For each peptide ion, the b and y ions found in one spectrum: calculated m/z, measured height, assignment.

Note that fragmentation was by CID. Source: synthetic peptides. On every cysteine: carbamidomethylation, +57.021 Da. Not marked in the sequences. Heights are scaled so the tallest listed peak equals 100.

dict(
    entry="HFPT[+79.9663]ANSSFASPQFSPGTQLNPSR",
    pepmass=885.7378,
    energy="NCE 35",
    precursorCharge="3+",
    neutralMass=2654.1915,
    mz=[262.151,285.135,357.698,359.204,374.644,382.187,408.222,418.160,436.733,461.676,473.247,485.259,528.775,535.211,563.201,570.729,586.331,602.309,614.245,634.238,662.772,666.339,714.389,714.865,726.801,748.281,758.381,793.900,800.335,815.437,835.313,843.851,867.434,872.458,892.377,910.950,920.888,922.345,954.466,969.511,971.412,1011.487,1035.441,1047.006,1056.543,1069.414,1091.983,1137.513,1140.451,1149.005,1186.039,1197.531,1203.612,1227.483,1241.047,1259.574,1324.536,1331.670,1428.723,1452.594,1515.755,1599.663,1686.695],
    h=[1,2,5,34,3,4,3,1,3,3,20,28,9,3,4,4,15,12,9,5,4,4,11,100,18,8,42,54,40,13,51,43,74,12,3,7,3,5,6,74,16,7,12,5,31,8,26,4,35,26,2,6,10,23,8,2,2,2,13,3,3,4,4],
    label=["y2","b2","y6(2+)","y3","b6(2+)","b3","y7(2+)","b7(2+)","y8(2+)","b8(2+)","y4","y9(2+)","y10(2+)","b9(2+)","b4","b10(2+)","y5","y11(2+)","b11(2+)","b5","b12(2+)","y12(2+)","y6","y13(2+)","b13(2+)","b6","y14(2+)","y15(2+)","b14(2+)","y7","b7","b15(2+)","y16(2+)","y8","b16(2+)","y17(2+)","b17(2+)","b8","y18(2+)","y9","b18(2+)","y19(2+)","b19(2+)","y20(2+)","y10","b9","b20(2+)","y21(2+)","b10","b21(2+)","y22(2+)","b22(2+)","y11","b11","b23(2+)","y23(2+)","b12","y12","y13","b13","y14","b14","b15"]
)

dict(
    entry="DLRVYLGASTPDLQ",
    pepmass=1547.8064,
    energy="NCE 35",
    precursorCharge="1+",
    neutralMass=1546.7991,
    mz=[975.526,1076.573,1173.626,1288.653,1319.695,1401.737,1432.779],
    h=[1,3,26,100,3,8,81],
    label=["b9","b10","b11","b12","y12","b13","y13"]
)

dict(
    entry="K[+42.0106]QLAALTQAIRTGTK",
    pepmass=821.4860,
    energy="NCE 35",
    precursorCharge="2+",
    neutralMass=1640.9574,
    mz=[248.160,299.171,305.182,373.730,384.734,406.230,412.255,437.759,448.764,483.293,484.282,488.283,544.825,554.330,562.331,580.343,618.875,667.414,669.399,672.404,675.415,697.909,736.433,746.452,748.433,768.461,874.510,896.520,967.557,975.558,1080.641,1088.642,1159.679,1230.716,1236.742,1337.790,1343.801,1394.811,1471.859,1495.859],
    h=[1,26,3,2,8,13,29,5,3,14,1,1,4,16,68,4,8,13,5,27,33,5,12,54,10,11,32,8,16,100,13,76,86,70,27,10,55,14,3,7],
    label=["y2","b2","y3","y7(2+)","b7(2+)","y4","b3","y8(2+)","b8(2+)","b4","b9(2+)","y9(2+)","y10(2+)","b5","y5","y11(2+)","b11(2+)","b6","b12(2+)","y13(2+)","y6","b13(2+)","y14(2+)","y7","b14(2+)","b7","y8","b8","b9","y9","b10","y10","y11","y12","b11","b12","y13","b13","y14","b14"]
)

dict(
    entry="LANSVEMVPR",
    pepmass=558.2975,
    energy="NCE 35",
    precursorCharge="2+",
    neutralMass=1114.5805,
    mz=[175.119,185.128,272.172,299.171,365.699,371.240,386.203,409.215,466.237,485.272,502.281,614.314,631.323,730.392,745.355,817.424,844.423,931.467,941.476,1002.504],
    h=[6,8,51,5,1,23,8,2,26,29,28,7,100,25,14,14,19,22,4,2],
    label=["y1","b2","y2","b3","y6(2+)","y3","b4","y7(2+)","y8(2+)","b5","y4","b6","y5","y6","b7","y7","b8","y8","b9","y9"]
)

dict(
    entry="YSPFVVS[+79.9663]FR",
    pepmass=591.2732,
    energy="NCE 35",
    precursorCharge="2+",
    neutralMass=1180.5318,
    mz=[175.119,251.103,322.187,344.165,417.699,466.225,489.186,495.224,509.742,687.323,693.361,834.391,931.444],
    h=[1,4,3,2,42,100,13,3,3,5,7,3,10],
    label=["y1","b2","y2","y5(2+)","y6(2+)","y7(2+)","y3","b4","y8(2+)","y5","b6","y6","y7"]
)

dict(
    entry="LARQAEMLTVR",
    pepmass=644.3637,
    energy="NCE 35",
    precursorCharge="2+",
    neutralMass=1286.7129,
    mz=[185.128,270.666,274.187,335.188,341.230,375.235,400.708,410.223,457.250,469.288,474.253,488.319,507.774,540.325,552.303,557.308,587.822,619.360,669.368,748.402,800.408,819.439,913.492,947.498,1014.540,1113.609],
    h=[1,1,7,2,28,15,43,3,4,9,2,17,10,11,15,6,15,100,72,35,25,55,40,72,27,45],
    label=["b2","b5(2+)","y2","b6(2+)","b3","y3","b7(2+)","y7(2+)","b8(2+)","b4","y8(2+)","y4","b9(2+)","b5","y9(2+)","b10(2+)","y10(2+)","y5","b6","y6","b7","y7","b8","y8","b9","b10"]
)

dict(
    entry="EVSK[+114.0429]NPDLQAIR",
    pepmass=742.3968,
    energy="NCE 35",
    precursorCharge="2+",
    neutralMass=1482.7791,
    mz=[288.203,359.240,487.299,558.288,584.825,600.383,628.341,655.341,672.331,677.875,715.410,769.384,812.462,884.411,926.505,997.495,1125.553,1168.643,1196.591,1255.675,1309.675],
    h=[4,11,14,4,10,17,44,5,10,5,6,1,100,3,53,3,3,2,2,2,5],
    label=["y2","y3","y4","b4","y9(2+)","y5","y10(2+)","b11(2+)","b5","y11(2+)","y6","b6","y7","b7","y8","b8","b9","y9","b10","y10","b11"]
)

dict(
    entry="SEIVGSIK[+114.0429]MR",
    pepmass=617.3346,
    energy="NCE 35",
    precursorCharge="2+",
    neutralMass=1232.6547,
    mz=[217.082,306.159,330.166,374.710,403.221,429.234,452.755,486.256,509.297,548.297,573.288,573.819,661.381,686.372,748.413,805.435,904.503,928.510,1017.587,1059.550],
    h=[20,9,37,1,2,15,9,5,34,29,5,3,15,4,19,100,42,5,5,3],
    label=["b2","y2","b3","y5(2+)","y6(2+)","b4","y7(2+)","b5","y8(2+)","y3","b6","y9(2+)","y4","b7","y5","y6","y7","b8","y8","b9"]
)

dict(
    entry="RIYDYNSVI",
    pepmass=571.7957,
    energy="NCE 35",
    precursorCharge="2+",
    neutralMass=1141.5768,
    mz=[231.170,456.714,506.248,548.283,825.389,912.421,1011.489],
    h=[5,15,100,3,5,23,21],
    label=["y2","b7(2+)","b8(2+)","b4","b6","b7","b8"]
)